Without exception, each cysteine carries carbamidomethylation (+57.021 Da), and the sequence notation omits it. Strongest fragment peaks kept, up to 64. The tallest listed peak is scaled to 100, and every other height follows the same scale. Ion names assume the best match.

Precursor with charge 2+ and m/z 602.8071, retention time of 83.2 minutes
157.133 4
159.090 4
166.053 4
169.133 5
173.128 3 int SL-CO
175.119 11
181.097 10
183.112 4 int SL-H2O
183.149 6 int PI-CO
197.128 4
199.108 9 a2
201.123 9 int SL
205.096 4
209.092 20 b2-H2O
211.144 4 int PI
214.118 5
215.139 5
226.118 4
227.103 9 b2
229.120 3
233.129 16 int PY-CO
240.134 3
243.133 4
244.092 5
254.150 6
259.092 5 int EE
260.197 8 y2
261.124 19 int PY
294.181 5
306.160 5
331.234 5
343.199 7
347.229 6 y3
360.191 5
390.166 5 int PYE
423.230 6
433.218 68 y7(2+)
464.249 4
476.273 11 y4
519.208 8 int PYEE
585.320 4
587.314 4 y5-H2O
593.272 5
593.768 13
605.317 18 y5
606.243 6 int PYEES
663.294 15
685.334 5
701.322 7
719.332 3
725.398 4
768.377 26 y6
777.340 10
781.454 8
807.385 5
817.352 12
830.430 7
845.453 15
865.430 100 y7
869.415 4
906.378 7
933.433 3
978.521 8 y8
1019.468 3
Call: EPIPYEESLK
Reliability: 99%
Lower-ranked matches: none found
Modified residues: none | Monoisotopic mass: 1203.6023 Da | Precursor error: -2.2 ppm | Bonds covered: 7 of 9 | Precursor neutral mass: 1203.600 Da

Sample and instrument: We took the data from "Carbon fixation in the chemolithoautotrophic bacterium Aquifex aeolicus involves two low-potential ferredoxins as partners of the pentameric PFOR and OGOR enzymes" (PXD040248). Species sampled: Aquifex aeolicus. Conditions of this sample: strain: VF5; material: cells; medium: SME mineral medium with thiosulfate under H2/CO2; time: late exponential phase; extract: total protein extract (5% SDS), S-Trap digestion. Digested with trypsin. Fragmentation was carried out by HCD, with Q Exactive as the instrument.